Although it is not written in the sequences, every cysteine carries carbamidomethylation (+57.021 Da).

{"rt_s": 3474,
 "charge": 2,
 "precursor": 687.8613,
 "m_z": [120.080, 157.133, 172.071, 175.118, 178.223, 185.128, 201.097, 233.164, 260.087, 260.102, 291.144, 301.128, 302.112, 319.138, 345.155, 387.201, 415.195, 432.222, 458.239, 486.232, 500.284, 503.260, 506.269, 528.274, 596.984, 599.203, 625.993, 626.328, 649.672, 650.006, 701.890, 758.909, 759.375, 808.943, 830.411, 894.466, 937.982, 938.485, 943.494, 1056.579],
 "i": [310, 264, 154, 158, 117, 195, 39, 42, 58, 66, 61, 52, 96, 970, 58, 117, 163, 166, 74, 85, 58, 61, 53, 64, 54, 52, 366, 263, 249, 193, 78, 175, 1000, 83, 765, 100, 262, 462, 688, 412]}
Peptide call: NGFLLAPWTAER (99%)
Chemical formula: C64H95N17O17
Bond coverage: 6 of 11
Source protein: glycine oxidase (thiO, I7F6N2)
Position in protein: 319-330
Species: Mycolicibacterium smegmatis
Order not shown by the fragments: N1-G2, P7-E11
Annotated peaks: 120.080 = immonium F | 157.133 = LA-CO internal | 172.071 = b(2) | 175.118 = y(1) | 185.128 = LA internal | 291.144 = a(3) | 301.128 = b(3)-H2O | 302.112 = b(3)-NH3 | 319.138 = b(3) | 415.195 = b(4)-NH3 | 432.222 = b(4) | 458.239 = y(4)-H2O | 528.274 = b(5)-NH3 | 759.375 = y(6) | 830.411 = y(7) | 943.494 = y(8) | 1056.579 = y(9)

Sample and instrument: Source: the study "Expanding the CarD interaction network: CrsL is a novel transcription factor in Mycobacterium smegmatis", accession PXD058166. The sample derives from Mycolicibacterium smegmatis. Peptides were produced with trypsin as the protease. The spectra come from Orbitrap Fusion Lumos, and fragmentation was by HCD.